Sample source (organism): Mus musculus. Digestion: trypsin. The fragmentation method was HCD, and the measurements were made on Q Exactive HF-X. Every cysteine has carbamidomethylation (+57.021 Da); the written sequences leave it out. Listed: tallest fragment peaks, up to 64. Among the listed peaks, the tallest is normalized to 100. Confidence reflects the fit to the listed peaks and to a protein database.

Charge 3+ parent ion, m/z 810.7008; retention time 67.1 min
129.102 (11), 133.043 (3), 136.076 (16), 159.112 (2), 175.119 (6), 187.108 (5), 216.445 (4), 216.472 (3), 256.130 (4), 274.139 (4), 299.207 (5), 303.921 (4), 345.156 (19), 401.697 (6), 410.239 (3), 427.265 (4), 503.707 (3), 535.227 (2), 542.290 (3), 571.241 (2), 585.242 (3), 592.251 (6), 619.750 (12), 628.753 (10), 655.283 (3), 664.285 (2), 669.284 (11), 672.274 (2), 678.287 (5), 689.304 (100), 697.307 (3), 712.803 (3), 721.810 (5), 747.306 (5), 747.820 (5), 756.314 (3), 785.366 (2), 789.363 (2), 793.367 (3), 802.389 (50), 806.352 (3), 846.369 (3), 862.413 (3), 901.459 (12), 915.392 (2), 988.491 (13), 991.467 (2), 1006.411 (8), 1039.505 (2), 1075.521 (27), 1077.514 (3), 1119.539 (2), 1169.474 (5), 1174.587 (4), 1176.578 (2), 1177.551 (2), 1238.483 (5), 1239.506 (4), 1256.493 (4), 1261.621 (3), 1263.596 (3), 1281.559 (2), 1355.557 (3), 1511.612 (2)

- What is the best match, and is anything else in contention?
  KAVQN(deam)SCGCYSVSSVLPGCAER
Conf.: 98%

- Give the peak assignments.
  y6 689.304 | y7 802.389 | y10 1075.521 | y6 2+ 345.156 | imm Y 136.076 | y9 988.491 | b11-H2O 2+ 619.750 | y8 901.459 | b12-H2O 2+ 669.284 | b11 2+ 628.753 | b9 1006.411 | y5 592.251 | y7 2+ 401.697 | y1 175.119 | b11-H2O 1238.483 | b10 1169.474 | b12 2+ 678.287 | b3 299.207 | b13 2+ 721.810 | int SV 187.108 | b11 1256.493 | int SVS-H2O 256.130 | y11 1174.587 | int SVS 274.139 | b4 427.265 | b15-NH3 2+ 806.352 | b13-H2O 2+ 712.803 | b9 2+ 503.707 | b12 1355.557 | b4-NH3 410.239 | y12 1261.621 | b5 542.290 | b10 2+ 585.242 | b8 846.369 | imm C(cam) 133.043 | b14-H2O 2+ 756.314 | int SV-CO 159.112 | y4 535.227 | b14-H2O 1511.612 | b7 789.363 | y6-NH3 672.274 | y7-NH3 785.366